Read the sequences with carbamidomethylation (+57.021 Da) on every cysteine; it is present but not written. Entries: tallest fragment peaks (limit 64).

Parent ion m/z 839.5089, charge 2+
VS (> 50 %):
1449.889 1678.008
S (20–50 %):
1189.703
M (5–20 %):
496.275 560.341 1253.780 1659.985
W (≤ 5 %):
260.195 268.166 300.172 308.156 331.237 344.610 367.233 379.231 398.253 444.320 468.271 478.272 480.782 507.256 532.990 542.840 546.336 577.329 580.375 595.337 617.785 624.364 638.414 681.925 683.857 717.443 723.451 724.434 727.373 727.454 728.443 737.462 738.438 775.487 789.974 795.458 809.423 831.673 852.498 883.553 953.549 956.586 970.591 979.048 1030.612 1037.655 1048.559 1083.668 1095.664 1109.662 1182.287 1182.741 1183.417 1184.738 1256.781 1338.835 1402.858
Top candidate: EVPVAVISRPWIALK
Posterior probability: 99%
Mods: none
Calculated monoisotopic mass: 1676.9978 Da
Precursor mass error: +3.3 ppm
Explained intensity: 65%
Cleavages seen: 10 of 14
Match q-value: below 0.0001
Protein: Probable nicotinate-nucleotide adenylyltransferase (nadD, A0A0H3CBV3)
Protein positions: 150-164
Species: Caulobacter vibrioides
Observed mass: 1677.003 Da
Annotated peaks:
- y2, 260.195
- PVA internal, 268.166
- b3-18, 308.156
- y3, 331.237
- VPVA internal, 367.233
- y4, 444.320
- b5-18, 478.272
- b5, 496.275
- b6-18, 577.329
- b6, 595.337
- y6, 727.454
- b8, 795.458
- y7, 883.553
- y8-17, 953.549
- y8, 970.591
- b10-18, 1030.612
- y9, 1083.668
- y10, 1182.741
- y11, 1253.780
- y13, 1449.889
- p, 1678.008

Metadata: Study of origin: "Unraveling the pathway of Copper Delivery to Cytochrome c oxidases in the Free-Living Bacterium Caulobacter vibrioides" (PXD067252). The sample is from Caulobacter vibrioides NA1000. Sample details: strain: NA1000; material: whole cells. Digest: trypsin. Mass spectrometer used: timsTOF Pro.